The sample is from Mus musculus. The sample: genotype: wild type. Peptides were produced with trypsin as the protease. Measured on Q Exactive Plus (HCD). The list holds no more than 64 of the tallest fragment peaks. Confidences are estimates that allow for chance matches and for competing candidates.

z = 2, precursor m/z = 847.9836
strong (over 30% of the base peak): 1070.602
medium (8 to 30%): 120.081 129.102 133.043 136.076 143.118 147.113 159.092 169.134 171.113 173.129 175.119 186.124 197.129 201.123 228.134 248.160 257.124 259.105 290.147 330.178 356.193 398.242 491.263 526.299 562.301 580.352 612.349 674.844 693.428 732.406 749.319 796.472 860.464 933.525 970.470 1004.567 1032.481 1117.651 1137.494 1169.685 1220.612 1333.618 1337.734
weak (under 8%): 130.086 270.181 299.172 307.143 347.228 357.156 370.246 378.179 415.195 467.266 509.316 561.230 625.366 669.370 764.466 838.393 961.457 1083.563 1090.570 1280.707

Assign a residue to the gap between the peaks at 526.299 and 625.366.
The observed gap, 99.067, agrees with the residue mass of valine (V), 99.068.

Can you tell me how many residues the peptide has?
It contains 18 residues.

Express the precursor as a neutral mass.
Mass (neutral) 1693.953 Da, computed as (m/z − 1.00728) × 2.

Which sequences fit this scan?
GIVGAQVPLGAGIALAC[+57.0215]K, probability 99%

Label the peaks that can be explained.
- 147.113: y1 +K
- 307.143: y2 +C[+57.0215]
- 378.179: y3 +A
- 491.263: y4 +L
- 562.301: y5 +A
- 732.406: y7 +GI
- 860.464: y9 +GA
- 1070.602: y11 +PL
- 171.113: b2 +GI
- 270.181: b3 +V
- 398.242: b5 +GA
- 526.299: b6 +Q
- 625.366: b7 +V
- 129.102: y1-H2O
- 130.086: y1-NH3
- 1280.707: y13-NH3
- 143.118: a2
- 370.246: a5
- 228.134: int. VGA
- 257.124: int. GAQ
- 299.172: int. AQV
- 356.193: int. VGAQ
- 133.043: imm(C(cam))